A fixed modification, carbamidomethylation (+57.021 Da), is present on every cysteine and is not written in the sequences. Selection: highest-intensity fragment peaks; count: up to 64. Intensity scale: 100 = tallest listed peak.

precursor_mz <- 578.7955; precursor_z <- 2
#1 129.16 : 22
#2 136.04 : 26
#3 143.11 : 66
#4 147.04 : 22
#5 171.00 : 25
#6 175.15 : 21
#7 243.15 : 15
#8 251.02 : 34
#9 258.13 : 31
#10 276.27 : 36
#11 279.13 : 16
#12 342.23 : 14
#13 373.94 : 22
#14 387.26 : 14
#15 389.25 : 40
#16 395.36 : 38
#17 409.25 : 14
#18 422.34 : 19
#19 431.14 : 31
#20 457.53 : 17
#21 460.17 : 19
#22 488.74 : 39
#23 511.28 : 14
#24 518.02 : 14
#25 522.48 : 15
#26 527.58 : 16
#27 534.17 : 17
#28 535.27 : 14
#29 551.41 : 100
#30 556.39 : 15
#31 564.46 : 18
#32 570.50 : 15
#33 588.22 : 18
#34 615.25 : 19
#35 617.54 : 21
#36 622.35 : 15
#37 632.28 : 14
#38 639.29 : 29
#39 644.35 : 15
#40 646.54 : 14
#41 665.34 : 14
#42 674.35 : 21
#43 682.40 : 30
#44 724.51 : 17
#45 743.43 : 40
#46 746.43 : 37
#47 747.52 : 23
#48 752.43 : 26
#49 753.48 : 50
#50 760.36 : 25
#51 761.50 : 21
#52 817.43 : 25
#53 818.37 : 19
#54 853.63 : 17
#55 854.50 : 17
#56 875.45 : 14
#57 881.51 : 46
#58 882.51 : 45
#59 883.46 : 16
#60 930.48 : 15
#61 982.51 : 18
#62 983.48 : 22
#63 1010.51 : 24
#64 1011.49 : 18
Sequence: QFKMFAQEK - 99%
Modifications: none; Theoretical neutral mass: 1155.5747 Da; Explained intensity: 20%; Cleavages seen: 5 of 8; Neutral mass: 1155.576 Da; Residues the ladder does not order: Q1-F2, K3-M4, A6-Q7
Annotation:
129.16	y1-H2O
147.04	y1
276.27	y2
387.26	b3-NH3 or y3-NH3
622.35	y5
665.34	b5-NH3
682.40	b5
753.48	y6 or b6
881.51	y7
982.51	a8
1010.51	b8
1011.49	b8 M+1

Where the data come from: In terms of species, the sample is from Arabidopsis thaliana. The digesting enzyme was trypsin. The instrument was Orbitrap Fusion. Fragment masses are of low resolution, good to about 0.5 m/z.